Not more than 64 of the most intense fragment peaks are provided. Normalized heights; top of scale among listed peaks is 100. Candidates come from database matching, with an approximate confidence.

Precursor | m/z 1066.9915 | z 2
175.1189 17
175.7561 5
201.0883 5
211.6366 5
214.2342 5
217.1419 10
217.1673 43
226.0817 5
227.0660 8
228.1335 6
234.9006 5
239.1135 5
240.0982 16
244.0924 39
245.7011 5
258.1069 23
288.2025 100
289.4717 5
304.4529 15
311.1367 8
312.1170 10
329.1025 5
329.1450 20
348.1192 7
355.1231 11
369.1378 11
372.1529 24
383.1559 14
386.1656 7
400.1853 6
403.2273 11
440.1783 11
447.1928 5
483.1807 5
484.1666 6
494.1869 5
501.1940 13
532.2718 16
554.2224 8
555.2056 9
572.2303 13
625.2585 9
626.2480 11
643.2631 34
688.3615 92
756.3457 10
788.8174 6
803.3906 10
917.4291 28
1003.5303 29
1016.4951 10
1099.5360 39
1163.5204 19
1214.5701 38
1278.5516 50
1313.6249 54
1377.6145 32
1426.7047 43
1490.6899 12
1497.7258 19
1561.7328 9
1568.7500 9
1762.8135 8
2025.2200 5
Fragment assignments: 175.1189: y1 | 288.2025: y2 | 403.2273: y3 | 532.2718: y4 | 688.3615: y6 | 803.3906: y7 | 917.4291: y8 | 1016.4951: y9 | 1163.5204: y10 | 1278.5516: y11 | 1377.6145: y12 | 1490.6899: y13 | 1561.7328: y14 | 244.0924: b2 | 372.1529: b3 | 501.1940: b4 | 572.2303: b5 | 643.2631: b6 | 756.3457: b7 | 1099.5360: y10-CH4SO | 1313.6249: y12-CH4SO | 1426.7047: y13-CH4SO | 226.0817: b2-H2O | 227.0660: b2-NH3 | 355.1231: b3-NH3 | 483.1807: b4-H2O | 484.1666: b4-NH3 | 554.2224: b5-H2O | 555.2056: b5-NH3 | 625.2585: b6-H2O | 626.2480: b6-NH3 | 201.0883: internal EA | 240.0982: internal QE-H2O | 258.1069: internal QE | 311.1367: internal QEA-H2O | 329.1450: internal QEA | 386.1656: internal QQE
Suggested sequence: DQQEAALVDM(+15.99)VNDGVEDLR (0.99)
PTMs: oxidation on M10
Elemental formula: C86H141N25O36S
Error: -0.3 ppm
Intensity explained: 74%
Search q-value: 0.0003
Source protein: Glutathione S-transferase P (GSTP1, P09211)
Position in protein: 83-101
Order taken from the database: D1-Q2, G14-V15

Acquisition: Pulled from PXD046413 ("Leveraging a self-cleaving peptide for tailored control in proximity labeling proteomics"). The sample under study is from Homo sapiens. The sample: material: cells; extract: streptavidin pull-down of biotinylated proteins. Cleavage enzyme: trypsin. Instrument = Q Exactive HF. The peak lists were processed by MaxQuant, which moves fragments of known charge to their 1+ m/z.